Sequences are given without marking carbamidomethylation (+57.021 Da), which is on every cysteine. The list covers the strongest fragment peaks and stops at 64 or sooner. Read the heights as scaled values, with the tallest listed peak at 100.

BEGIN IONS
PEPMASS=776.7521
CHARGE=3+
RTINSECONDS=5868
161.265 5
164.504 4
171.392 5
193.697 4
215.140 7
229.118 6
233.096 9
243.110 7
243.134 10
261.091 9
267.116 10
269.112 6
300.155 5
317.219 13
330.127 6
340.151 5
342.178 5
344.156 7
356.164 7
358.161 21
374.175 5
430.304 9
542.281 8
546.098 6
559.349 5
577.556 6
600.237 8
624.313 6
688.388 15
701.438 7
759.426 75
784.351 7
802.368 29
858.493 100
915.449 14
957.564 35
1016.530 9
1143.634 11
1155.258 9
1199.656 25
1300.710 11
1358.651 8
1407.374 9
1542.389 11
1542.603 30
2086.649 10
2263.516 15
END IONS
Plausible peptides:
#1 EMLEDIAILTGGQVVAEELGIK	99%
Calculated mass: 2327.2294 Da
Error: +2.2 ppm
Cleavages seen: 13 of 21
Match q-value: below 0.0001
Protein: Chaperonin GroEL (groL, A0A0B7GQ81)
Position in protein: 286-307
Residues whose order the peaks leave open: E1-M2, E4-A7, G11-Q13, G20-K22
Fragment matches: {"858.493": "y8", "759.426": "y7", "957.564": "y9", "802.368": "b7", "1199.656": "y12", "358.161": "int(LED)", "688.388": "y6", "915.449": "b8", "317.219": "y3", "1300.710": "y13", "243.134": "int(LE)", "430.304": "y4", "233.096": "a2", "261.091": "b2", "600.237": "b5-18", "215.140": "int(LT)", "784.351": "b7-18", "356.164": "b3-18", "344.156": "int(TGGQ)", "243.110": "int(GGQ)", "229.118": "int(DI)", "330.127": "int(AEE)", "340.151": "int(LED-18)", "559.349": "y5", "300.155": "int(DIA)", "374.175": "b3", "342.178": "int(GGQV)"}

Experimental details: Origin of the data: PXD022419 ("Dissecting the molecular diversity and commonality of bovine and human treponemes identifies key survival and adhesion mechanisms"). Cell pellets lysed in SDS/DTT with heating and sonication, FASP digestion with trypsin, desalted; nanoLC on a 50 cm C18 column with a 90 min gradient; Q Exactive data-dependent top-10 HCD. The sample: organism: Treponema phagedenis; material: cell pellet. Digestion of the proteins employed trypsin. Source instrument: Q Exactive.